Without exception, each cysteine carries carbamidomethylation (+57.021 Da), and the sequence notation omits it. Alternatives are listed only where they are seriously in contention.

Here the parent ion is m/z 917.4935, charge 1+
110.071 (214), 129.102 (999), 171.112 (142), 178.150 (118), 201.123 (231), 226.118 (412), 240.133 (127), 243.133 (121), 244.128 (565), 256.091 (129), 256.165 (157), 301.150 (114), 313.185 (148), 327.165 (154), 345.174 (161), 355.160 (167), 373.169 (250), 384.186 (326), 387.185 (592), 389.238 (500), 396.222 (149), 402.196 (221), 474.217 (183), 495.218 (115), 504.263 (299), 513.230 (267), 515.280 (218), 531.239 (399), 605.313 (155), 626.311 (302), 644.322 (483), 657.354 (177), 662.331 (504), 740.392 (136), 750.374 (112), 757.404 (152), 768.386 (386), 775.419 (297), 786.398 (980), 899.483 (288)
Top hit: AALGTDKEL, 50%; alternatively AAIGTDKEL, 50%
I/L variants: identical fragment masses.
Assigned peaks under the best match:
mz,ion
786.398,b8
387.185,int LGTD
244.128,int DK
662.331,y6
389.238,y3
644.322,y6-H2O
768.386,b8-H2O
504.263,y4
775.419,y7
899.483,prec-H2O
373.169,int DKE
402.196,int GTDK
474.217,int TDKE
657.354,b7
355.160,int DKE-H2O
345.174,int TDK
256.165,b3
605.313,y5
327.165,int TDK-H2O
757.404,y7-H2O
396.222,b5-H2O
313.185,b4
171.112,int LG
243.133,y2-H2O

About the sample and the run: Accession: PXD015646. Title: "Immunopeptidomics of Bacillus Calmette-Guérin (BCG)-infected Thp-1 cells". Sample details: organism: Homo sapiens infected with Mycobacterium bovis BCG; strain: THP-1; material: macrophage-like cells (PMA-differentiated); treatment: infection with BCG-GFP; extract: HLA class I-bound peptides (W6/32 immunoprecipitation); fraction: pooled odd HPLC fractions. The spectra come from peptides that were not subjected to protease digestion. The mass spectrometer used for acquisition was Orbitrap Fusion Lumos.